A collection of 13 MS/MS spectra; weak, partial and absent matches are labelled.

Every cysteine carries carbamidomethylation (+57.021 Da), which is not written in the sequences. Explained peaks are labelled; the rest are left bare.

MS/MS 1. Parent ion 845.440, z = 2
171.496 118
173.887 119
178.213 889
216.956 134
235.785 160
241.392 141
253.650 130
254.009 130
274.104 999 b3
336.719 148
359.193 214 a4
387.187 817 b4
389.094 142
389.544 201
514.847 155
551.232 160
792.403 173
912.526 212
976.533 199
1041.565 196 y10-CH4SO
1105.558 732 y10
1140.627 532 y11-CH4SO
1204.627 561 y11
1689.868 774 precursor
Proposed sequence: SADLVVEAIVENM(+15.99)GVK
Estimated probability: 0.90
Residues whose order the peaks leave open: S1-D3, E7-K16

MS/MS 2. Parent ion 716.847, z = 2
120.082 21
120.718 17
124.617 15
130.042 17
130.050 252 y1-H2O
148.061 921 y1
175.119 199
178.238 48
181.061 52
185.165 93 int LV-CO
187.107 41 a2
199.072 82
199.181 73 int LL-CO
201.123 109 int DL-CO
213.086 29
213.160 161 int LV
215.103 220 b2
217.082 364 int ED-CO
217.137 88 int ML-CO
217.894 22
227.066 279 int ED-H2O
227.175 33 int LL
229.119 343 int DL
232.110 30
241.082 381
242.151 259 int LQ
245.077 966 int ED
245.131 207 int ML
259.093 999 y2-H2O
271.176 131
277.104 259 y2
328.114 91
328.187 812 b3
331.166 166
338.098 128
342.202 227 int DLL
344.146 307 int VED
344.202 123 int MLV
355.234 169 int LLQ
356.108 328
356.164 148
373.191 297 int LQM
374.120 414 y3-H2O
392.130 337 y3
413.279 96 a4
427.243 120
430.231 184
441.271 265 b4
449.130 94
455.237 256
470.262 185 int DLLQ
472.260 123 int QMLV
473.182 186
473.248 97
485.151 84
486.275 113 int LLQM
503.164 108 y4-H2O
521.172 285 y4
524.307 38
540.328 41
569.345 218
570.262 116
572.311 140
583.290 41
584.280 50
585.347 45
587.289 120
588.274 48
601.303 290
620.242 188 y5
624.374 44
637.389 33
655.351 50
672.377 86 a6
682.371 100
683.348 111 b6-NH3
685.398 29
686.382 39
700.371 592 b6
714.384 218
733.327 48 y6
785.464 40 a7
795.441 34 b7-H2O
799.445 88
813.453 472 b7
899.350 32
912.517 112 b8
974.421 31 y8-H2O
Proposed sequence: VDLLQMLVEDEE
Estimated probability: 0.99
Residues whose order the peaks leave open: V1-D2, Q5-M6

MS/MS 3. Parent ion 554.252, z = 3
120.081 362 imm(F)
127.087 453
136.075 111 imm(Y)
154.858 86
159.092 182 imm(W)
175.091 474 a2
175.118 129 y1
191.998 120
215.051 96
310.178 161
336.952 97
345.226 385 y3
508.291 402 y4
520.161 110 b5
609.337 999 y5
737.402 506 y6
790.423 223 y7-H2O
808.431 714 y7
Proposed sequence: AMDSDWFAQTYLGR
Estimated probability: 0.99
Residues whose order the peaks leave open: A1-D5, W6-F7, L12-G13

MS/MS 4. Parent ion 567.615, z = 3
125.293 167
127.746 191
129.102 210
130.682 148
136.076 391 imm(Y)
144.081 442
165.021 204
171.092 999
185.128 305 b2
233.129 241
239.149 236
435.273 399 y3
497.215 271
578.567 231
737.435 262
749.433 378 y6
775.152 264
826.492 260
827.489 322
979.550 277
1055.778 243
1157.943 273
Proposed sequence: IAEMDYTGANSIFLR
Estimated probability: 0.60

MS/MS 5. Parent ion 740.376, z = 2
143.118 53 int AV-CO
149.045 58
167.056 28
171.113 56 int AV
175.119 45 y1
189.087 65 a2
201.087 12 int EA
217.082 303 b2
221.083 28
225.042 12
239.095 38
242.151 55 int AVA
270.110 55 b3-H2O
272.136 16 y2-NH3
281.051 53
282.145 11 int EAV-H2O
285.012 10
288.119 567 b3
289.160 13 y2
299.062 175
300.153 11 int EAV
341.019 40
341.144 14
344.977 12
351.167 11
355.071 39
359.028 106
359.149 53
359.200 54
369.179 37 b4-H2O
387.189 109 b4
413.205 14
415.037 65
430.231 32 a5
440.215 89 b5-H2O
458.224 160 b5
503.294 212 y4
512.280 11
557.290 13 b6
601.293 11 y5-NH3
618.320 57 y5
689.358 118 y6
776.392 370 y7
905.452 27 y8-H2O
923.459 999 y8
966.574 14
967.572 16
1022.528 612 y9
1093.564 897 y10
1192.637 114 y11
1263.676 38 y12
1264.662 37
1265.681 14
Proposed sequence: SEAVAVFSADTLNR
Estimated probability: 0.99
Residues whose order the peaks leave open: S1-E2, T11-L12

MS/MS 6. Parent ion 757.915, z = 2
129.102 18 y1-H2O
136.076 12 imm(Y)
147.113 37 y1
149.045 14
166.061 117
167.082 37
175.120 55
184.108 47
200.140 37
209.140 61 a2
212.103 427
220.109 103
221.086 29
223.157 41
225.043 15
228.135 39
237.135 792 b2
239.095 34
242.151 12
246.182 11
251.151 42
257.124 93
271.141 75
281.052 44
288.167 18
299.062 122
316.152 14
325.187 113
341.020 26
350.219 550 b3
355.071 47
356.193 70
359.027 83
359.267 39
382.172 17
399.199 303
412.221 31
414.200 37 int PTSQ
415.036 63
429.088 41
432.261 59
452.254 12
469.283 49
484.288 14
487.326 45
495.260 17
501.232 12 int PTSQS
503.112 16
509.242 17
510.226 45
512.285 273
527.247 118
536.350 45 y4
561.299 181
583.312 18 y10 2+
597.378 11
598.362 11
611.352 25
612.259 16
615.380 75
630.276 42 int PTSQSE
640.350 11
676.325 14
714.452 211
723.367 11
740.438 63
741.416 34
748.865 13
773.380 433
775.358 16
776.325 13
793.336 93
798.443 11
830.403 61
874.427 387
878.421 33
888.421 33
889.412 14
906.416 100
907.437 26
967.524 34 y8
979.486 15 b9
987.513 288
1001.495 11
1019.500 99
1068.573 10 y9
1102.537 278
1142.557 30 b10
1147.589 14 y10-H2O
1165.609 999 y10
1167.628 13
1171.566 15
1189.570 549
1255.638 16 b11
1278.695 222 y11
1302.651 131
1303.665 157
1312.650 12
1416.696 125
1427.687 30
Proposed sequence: VHIPTSQSEYIIK
Estimated probability: 0.99
Residues whose order the peaks leave open: V1-H2, S6-E9

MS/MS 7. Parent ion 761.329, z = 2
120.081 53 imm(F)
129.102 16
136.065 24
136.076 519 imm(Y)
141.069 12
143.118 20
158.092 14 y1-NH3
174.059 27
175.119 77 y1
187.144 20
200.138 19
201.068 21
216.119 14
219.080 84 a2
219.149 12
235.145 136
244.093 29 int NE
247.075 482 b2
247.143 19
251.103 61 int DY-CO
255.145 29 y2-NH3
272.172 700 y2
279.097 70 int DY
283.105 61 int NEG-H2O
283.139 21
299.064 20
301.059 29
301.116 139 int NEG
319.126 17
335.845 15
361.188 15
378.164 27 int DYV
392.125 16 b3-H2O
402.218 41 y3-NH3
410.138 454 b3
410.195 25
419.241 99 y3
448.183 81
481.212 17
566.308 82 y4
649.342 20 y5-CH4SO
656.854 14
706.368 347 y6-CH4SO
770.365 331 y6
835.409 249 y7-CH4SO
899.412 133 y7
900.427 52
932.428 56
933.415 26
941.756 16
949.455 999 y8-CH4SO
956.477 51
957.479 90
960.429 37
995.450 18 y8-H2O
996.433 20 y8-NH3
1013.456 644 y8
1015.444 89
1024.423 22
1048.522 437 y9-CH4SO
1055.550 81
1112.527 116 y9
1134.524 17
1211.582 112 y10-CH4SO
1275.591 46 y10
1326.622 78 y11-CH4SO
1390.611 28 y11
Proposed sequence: MDYVNEGM(+15.99)FFPR
Estimated probability: 0.99
Residues whose order the peaks leave open: G7-M8

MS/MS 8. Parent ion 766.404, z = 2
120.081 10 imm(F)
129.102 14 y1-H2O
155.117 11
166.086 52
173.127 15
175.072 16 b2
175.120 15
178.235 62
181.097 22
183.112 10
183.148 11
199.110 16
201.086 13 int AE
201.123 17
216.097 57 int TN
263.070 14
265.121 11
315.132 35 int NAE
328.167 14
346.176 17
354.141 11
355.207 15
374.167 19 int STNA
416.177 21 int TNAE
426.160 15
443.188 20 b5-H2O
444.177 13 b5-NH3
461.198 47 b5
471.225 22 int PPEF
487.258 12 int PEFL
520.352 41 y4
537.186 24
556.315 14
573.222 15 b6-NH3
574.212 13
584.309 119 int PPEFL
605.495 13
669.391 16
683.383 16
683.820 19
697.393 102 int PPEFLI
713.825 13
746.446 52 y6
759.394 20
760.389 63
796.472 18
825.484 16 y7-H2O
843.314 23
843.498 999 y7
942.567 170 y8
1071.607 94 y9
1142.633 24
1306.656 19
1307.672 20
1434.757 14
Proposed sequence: SSTNAEVPPEFLIK
Estimated probability: 0.99
Residues whose order the peaks leave open: T3-A5, P9-E10, F11-K14

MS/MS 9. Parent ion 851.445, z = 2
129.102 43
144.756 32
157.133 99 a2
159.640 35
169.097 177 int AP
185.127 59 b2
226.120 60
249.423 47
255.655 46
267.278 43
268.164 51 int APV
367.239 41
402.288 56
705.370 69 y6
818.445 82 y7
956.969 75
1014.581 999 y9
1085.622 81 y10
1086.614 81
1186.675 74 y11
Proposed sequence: ALESDTAPVLIMATNR
Estimated probability: 0.90
Residues whose order the peaks leave open: A1-L2, E3-D5, P8-V9, I11-R16

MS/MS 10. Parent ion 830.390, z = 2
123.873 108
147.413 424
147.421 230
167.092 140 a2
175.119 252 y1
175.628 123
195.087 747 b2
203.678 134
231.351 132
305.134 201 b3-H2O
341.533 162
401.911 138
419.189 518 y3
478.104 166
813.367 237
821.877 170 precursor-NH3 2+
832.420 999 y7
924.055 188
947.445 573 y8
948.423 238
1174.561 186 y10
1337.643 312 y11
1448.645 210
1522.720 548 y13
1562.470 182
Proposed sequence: HGQYNIDGLKDEDR
Estimated probability: 0.99
Residues whose order the peaks leave open: N5-I6, G8-D11, E12-D13

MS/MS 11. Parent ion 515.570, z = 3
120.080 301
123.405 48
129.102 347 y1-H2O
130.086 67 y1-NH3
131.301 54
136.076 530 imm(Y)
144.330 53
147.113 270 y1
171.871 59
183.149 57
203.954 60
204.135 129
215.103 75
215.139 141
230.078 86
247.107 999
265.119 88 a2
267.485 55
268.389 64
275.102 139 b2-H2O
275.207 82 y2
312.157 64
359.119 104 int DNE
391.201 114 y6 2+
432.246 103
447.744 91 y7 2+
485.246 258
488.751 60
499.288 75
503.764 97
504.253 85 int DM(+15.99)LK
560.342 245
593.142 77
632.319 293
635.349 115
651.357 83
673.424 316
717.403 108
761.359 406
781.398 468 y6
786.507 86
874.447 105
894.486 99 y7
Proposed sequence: EYDNEIMDM(+15.99)LKK
Estimated probability: 0.70
Alternative assignments: EYDNEIM(+15.99)DMLKK (0.20)
The doubt is over which residue is modified.

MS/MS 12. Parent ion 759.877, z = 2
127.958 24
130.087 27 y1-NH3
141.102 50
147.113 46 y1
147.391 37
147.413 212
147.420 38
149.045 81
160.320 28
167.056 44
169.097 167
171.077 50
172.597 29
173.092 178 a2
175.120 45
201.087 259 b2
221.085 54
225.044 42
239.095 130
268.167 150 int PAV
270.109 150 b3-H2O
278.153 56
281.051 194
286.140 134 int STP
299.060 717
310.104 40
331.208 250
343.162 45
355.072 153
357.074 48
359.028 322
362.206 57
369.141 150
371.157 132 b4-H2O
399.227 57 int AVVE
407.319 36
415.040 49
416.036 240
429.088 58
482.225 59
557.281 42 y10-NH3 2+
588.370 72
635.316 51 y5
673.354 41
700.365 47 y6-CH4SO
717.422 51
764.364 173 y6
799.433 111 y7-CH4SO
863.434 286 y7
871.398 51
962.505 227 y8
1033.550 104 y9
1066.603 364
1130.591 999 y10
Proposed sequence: AESTPAVVEM(+15.99)NNIK
Estimated probability: 0.98
Residues whose order the peaks leave open: A1-E2, S3-T4, M10-I13

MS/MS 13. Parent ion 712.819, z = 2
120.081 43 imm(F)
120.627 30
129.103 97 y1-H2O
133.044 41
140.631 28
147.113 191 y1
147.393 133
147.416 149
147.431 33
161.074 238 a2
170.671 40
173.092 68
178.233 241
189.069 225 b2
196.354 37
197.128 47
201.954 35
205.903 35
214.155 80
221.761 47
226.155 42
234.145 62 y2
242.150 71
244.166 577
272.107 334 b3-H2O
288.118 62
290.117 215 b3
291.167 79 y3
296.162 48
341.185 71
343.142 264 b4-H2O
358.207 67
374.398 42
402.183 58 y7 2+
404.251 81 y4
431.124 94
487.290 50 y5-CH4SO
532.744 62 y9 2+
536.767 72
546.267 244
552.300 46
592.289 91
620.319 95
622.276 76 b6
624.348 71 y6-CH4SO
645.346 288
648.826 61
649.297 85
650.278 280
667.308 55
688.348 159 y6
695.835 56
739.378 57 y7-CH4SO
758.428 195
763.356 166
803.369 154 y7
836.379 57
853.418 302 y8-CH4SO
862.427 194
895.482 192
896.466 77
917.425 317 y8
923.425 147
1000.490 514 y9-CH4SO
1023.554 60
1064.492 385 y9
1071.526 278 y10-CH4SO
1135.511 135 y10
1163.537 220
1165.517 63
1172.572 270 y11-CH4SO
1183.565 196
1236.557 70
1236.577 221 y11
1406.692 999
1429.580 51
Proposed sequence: GMTAFNDHM(+15.99)LGSK
Estimated probability: 0.99
Residues whose order the peaks leave open: G1-M2, H8-M9

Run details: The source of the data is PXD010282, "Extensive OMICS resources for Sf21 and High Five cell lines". The study covers Spodoptera frugiperda and Trichoplusia ni. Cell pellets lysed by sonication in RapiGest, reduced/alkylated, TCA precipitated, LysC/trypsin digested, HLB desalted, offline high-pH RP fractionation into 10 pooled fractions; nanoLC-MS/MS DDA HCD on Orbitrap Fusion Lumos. Proteins were subjected to digestion with trypsin. Processing: isotope clusters collapsed and converted to charge 1; other peaks left as measured.